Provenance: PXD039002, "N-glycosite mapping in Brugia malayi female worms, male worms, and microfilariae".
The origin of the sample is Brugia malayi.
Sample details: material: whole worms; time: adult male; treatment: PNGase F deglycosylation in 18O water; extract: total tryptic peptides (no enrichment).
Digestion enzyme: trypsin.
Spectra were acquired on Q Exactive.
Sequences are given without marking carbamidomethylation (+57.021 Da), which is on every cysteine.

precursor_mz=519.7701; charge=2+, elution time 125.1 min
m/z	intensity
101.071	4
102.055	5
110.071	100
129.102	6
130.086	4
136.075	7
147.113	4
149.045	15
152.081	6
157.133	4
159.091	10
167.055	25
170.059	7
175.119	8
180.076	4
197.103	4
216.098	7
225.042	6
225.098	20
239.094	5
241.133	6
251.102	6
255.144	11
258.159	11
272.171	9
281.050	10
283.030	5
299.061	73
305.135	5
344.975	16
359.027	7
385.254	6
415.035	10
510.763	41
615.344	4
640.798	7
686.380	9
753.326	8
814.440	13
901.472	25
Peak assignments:
  101.071 imm. Q
  102.055 imm. E
  110.071 imm. H
  175.119 y1
  197.103 a2
  216.098 internal-SQ
  225.098 b2
  255.144 y2-NH3
  272.171 y2
  385.254 y3
  510.763 p-H2O^2
  615.344 y5
  686.380 y6
  814.440 y7
  901.472 y8
Ranking:
#1 HSQATEIPR - 99%
Chemical formula: C43H71N15O15
Theoretical neutral mass: 1037.5254 Da
Explained intensity: 50%
Cleavages seen: 7 of 8
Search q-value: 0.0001
Protein: BMA-EMB-9, isoform a (Bma-emb-9, A0A1I9G4A2)
Position in protein: 1543-1551
Observed mass: 1037.526 Da